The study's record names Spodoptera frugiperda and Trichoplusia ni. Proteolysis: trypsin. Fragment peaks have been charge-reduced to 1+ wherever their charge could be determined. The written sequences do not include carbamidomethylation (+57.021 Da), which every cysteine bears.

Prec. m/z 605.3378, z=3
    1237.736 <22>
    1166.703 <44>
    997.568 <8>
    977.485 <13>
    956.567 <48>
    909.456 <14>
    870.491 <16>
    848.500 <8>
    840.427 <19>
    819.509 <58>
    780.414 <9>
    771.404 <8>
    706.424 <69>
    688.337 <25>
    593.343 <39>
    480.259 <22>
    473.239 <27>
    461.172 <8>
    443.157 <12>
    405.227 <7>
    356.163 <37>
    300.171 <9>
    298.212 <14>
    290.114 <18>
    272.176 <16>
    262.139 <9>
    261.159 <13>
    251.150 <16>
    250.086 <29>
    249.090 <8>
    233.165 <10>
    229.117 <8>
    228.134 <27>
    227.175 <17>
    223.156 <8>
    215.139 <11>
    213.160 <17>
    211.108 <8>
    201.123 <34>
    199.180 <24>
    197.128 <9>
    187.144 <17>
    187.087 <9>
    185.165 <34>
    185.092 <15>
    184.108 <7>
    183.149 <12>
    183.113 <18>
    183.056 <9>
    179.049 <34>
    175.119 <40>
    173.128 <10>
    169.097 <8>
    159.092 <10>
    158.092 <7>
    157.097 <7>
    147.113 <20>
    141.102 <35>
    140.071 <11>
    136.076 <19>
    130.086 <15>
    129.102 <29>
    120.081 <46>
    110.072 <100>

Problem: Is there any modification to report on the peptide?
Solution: Affirmative: oxidation on M4.

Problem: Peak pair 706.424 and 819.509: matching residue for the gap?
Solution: The gap equals 113.085 and corresponds to leucine or isoleucine (L/I), which has a residue mass of 113.084.

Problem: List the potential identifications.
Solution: QTTM(+15.99)VAPLHLLLFASR
Probability correct: 0.99

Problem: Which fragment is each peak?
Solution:
110.072  H immonium
706.424  y6
819.509  y7
956.567  y8
120.081  F immonium
1166.703  y10
175.119  y1
593.343  y5
141.102  internal AP-CO
199.180  internal LL-CO
1237.736  y11
480.259  y4
840.427  b8-H2O
227.175  internal LL
251.150  internal LH
261.159  internal LF
977.485  b9-H2O
233.165  internal LF-CO
223.156  internal LH-CO
249.090  internal TM(+15.99)
169.097  internal AP
461.172  b4-NH3
158.092  y1-NH3

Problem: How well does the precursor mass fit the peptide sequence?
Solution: Theory gives m/z 605.3380; the error is then -0.3 ppm.

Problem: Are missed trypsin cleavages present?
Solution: Zero missed sites.